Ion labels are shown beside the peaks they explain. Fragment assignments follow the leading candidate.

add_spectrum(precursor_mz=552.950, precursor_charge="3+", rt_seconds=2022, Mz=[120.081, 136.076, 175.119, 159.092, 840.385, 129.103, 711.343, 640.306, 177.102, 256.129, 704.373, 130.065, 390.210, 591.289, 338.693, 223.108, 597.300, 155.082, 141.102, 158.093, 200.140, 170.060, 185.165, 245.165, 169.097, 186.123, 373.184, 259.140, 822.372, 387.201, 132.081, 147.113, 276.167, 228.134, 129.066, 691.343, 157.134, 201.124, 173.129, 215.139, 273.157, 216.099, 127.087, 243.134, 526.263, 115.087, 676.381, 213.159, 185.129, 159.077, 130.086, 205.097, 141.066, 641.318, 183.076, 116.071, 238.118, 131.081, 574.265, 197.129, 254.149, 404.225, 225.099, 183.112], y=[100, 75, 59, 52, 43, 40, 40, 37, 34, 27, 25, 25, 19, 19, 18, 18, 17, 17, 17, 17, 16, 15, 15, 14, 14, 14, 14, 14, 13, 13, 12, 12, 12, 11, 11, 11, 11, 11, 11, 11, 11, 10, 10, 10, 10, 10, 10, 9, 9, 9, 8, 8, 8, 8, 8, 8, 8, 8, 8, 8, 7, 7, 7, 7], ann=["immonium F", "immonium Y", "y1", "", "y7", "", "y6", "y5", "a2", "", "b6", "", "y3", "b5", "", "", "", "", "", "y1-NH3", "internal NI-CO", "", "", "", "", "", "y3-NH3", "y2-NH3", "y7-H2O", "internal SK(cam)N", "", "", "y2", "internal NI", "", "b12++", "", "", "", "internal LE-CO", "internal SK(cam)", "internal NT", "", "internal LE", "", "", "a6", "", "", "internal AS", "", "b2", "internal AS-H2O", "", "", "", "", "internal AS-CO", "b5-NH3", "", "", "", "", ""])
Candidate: GFSK(cam)NILEASYNTR
Certainty: possible
Close rivals: (cam)-GFSKNILEASYNTR (unlikely)
The doubt is over which residue is modified.

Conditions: The protein sample was treated with trypsin for digestion. Method used for fragmentation: HCD.